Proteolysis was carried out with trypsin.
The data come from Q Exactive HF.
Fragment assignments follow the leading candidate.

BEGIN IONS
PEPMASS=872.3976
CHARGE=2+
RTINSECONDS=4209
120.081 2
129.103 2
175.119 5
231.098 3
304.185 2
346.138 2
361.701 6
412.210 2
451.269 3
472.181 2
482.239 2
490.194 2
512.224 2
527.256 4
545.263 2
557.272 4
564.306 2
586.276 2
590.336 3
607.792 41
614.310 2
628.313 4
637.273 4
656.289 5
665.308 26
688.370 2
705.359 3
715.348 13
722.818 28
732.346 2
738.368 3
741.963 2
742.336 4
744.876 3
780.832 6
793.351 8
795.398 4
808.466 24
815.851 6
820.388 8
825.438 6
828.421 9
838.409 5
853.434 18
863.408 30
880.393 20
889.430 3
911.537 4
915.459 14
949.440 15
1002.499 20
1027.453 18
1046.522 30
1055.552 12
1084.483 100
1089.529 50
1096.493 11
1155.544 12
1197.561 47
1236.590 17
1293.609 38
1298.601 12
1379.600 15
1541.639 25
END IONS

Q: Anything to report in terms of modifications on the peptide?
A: None to report.

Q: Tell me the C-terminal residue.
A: Arginine (R)

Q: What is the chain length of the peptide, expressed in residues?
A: 16 residues in total.

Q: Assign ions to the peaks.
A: 175.119 = y1+, 527.256 = y4+, 628.313 = y5+, 715.348 = y6+, 828.421 = y7+, 915.459 = y8+, 1002.499 = y9+, 1089.529 = y10+, 545.263 = y10++, 1236.590 = y11+, 1293.609 = y12+, 346.138 = b3-H2O+, 490.194 = b5-H2O+, 637.273 = b6-H2O+, 863.408 = parent-H2O++, 120.081 = immonium F

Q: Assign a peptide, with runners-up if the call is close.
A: ESFSGFSSSLSTHQSR
Posterior probability: 90%

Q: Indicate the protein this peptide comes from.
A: Nucleoporin FG repeat region protein (BN1205_108030, B6KRE5, Toxoplasma gondii), residues 230 to 245.